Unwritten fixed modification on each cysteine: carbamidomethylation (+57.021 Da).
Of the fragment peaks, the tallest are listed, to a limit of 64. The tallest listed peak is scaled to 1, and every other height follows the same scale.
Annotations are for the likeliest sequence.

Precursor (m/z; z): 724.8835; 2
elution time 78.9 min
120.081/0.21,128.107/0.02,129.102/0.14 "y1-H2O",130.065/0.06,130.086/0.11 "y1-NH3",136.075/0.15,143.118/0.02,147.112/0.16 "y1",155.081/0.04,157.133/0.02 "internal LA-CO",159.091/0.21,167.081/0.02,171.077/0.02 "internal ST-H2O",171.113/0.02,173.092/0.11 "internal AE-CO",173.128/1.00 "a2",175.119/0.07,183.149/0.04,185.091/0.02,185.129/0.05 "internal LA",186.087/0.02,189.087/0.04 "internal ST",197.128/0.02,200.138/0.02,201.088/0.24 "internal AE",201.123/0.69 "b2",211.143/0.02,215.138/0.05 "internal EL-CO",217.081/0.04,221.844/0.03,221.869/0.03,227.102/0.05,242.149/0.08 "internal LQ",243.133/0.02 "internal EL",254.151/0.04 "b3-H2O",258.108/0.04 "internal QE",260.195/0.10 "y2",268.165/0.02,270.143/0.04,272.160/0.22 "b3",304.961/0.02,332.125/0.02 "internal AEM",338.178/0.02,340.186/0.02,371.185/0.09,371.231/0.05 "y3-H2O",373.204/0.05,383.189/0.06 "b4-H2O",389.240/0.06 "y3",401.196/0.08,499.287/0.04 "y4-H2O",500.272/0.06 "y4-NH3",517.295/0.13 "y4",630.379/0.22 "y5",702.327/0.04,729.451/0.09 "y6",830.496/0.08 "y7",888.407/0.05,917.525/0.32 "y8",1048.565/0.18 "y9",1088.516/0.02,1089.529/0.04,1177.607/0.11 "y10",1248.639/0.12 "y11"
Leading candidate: SLAEMSTVLQELK (0.99)
Chemical formula: C62H109N15O22S
Precursor error: -4.7 ppm
Matched intensity: 74%
Bond coverage: 11 of 12
From protein: Sperm-associated antigen 5 (Spag5, Q7TME2)
Location: 941-953
Species: Mus musculus
Precursor neutral mass: 1447.752 Da

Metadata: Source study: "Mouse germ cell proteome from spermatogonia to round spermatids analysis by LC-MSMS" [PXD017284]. The sample was sourced from Mus musculus. Recorded for this sample: material: male germ cells; fraction: fraction 3. Cleaved with trypsin. Fragmentation by HCD; spectra measured on Q Exactive HF.